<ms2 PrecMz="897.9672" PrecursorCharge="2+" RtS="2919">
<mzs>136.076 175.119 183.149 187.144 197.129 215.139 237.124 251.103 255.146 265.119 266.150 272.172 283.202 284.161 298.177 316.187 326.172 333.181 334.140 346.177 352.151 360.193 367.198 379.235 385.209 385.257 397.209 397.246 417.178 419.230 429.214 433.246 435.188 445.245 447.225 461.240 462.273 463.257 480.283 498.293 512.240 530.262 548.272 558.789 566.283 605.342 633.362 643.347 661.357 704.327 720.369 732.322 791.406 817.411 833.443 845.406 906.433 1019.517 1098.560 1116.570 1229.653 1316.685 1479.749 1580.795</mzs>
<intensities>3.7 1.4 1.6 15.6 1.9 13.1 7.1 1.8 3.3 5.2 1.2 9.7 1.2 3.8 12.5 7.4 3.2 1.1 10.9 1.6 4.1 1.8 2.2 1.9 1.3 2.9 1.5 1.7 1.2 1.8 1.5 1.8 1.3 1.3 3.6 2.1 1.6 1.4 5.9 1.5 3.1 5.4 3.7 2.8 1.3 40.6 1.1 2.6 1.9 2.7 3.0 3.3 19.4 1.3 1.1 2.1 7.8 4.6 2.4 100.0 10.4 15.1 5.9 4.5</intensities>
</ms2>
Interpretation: TLTYSLPLDADGYIPR
Assignment confidence: near certain, 99%
PTMs: none
Chemical formula: C82H127N19O26
Calculated monoisotopic mass: 1793.9200 Da
Error: -0.1 ppm
Bonds covered: 13 of 15
Measured neutral mass: 1793.920 Da
Fragment matches:
  136.08 imm Y
  175.12 y1
  187.14 a2
  197.13 b2-H2O
  215.14 b2
  237.12 internal TY-CO
  251.10 internal YS
  255.15 y2-NH3
  265.12 internal TY
  272.17 y2
  298.18 b3-H2O
  316.19 b3
  326.17 internal PLD
  334.14 internal TYS-H2O
  352.15 internal TYS
  385.26 y3
  397.21 internal PLDA
  461.24 b4-H2O
  548.27 b5-H2O
  558.79 y10++
  566.28 b5
  605.34 y5
  661.36 b6-H2O
  720.37 y6
  791.41 y7
  906.43 y8
  1019.52 y9
  1098.56 y10-H2O
  1116.57 y10
  1229.65 y11
  1316.69 y12
  1479.75 y13
  1580.80 y14

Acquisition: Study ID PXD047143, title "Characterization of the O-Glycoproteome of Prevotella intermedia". The biological material was derived from Prevotella intermedia ATCC 25611 = DSM 20706. Sample conditions: strain: ATCC 25611. The peptides result from digestion with trypsin. The mass spectrometer was Orbitrap Fusion Lumos.